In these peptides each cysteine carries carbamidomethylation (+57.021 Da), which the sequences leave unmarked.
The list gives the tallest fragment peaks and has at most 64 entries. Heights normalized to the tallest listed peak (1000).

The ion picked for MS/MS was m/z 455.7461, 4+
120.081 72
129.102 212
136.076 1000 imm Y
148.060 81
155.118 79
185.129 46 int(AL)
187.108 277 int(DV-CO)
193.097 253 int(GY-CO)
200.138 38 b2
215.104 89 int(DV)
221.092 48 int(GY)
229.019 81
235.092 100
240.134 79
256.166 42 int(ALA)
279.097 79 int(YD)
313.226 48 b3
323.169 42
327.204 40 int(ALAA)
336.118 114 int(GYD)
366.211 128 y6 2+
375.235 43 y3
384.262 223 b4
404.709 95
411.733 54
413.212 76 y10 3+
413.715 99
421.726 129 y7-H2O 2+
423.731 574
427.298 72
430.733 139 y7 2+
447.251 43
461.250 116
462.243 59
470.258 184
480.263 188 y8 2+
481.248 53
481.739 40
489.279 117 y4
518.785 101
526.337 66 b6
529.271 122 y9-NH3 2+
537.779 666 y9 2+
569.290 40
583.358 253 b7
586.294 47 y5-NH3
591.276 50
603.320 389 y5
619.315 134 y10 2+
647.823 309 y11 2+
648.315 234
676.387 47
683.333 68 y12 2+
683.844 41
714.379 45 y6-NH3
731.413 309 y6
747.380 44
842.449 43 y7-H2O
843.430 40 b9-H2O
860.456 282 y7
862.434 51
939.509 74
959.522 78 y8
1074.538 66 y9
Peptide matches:
1) KALAAAGYDVEKNNSRI (very strong, 99%)
Modifications: none | Chemical formula: C78H130N24O26 | Theoretical neutral mass: 1818.9588 Da | Intensity explained: 68% | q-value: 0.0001 | Measured neutral mass: 1818.955 Da | Stretches of unproven order: K1-A2, S15-I17

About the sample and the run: The sample was obtained from Homo sapiens. Conditions of this sample: material: frontal cortex; clinical group: Alzheimer's disease. The proteins were cleaved with Lys-N. The fragmentation method was HCD, and the measurements were made on Orbitrap Eclipse.